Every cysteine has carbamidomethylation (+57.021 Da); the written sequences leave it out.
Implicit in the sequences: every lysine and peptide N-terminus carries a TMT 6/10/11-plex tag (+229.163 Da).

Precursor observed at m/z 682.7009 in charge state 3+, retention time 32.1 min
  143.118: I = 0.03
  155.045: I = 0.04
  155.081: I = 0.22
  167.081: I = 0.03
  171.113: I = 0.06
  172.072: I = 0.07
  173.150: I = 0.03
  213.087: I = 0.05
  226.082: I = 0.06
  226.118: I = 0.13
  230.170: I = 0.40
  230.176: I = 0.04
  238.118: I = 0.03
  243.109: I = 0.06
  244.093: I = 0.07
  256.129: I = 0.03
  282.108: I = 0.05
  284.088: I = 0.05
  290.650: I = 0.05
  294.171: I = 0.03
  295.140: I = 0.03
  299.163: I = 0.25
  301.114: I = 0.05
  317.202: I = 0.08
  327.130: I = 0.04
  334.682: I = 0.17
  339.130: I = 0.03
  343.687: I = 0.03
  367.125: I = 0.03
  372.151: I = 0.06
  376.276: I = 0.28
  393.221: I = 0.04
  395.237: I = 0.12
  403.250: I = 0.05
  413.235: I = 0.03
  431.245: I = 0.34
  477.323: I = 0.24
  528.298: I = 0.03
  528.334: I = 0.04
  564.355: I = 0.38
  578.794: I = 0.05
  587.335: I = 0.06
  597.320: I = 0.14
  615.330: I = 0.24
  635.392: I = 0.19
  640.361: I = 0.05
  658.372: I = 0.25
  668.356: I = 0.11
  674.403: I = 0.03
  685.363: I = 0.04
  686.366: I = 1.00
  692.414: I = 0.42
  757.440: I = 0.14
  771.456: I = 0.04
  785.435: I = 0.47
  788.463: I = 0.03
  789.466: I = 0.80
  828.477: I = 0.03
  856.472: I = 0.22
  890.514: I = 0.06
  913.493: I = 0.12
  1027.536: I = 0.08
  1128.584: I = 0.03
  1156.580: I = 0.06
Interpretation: SNPSAVAGNETPGASTK
Chance of being right: 99%
Runners-up: none in contention
Mods: only the fixed ones
Molecular formula: C80[13C]8H146N22[15N]2O31
Precursor mass error: +0.7 ppm
Share of listed intensity explained: 86%
Backbone bonds with an ion: 16 of 16
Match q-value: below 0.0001
Species: Homo sapiens
Precursor neutral mass: 2045.081 Da
Peaks accounted for: y_1 376.276, y_2 477.323, y_3 564.355, y_4 635.392, y_5 692.414, y_6 789.466, y_6(2+) 395.237, y_7 890.514, b_1 317.202, b_2 431.245, b_3 528.298, b_4 615.330, b_5 686.366, b_6 785.435, b_7 856.472, b_8 913.493, b_9 1027.536, b_10 1156.580, y_5-H2O 674.403, y_6-H2O 771.456, b_2-H2O 413.235, b_4-H2O 597.320, b_5-H2O 668.356, a_2 403.250, a_4 587.335, a_5 658.372, a_6 757.440, a_7 828.477, a_10 1128.584, internal AV-CO 143.118, internal PG 155.081, internal AV 171.113, internal GN 172.072, internal NE-H2O 226.082, internal PGA 226.118, internal PSA-H2O 238.118, internal AGN 243.109, internal NE 244.093, internal PSA 256.129, internal GNE 301.114, internal AGNE 372.151, intact tag 230.170

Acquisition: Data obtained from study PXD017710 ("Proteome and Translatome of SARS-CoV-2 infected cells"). In terms of species, the sample is from Homo sapiens. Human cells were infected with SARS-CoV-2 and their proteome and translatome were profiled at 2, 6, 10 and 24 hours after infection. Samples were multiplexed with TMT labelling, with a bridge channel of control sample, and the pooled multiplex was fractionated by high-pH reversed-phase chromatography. The sample: run type: fraction series; material: cells; fraction: 3. Enzyme used for proteolysis: trypsin. Acquisition details: instrument Q Exactive HF, fragmentation HCD.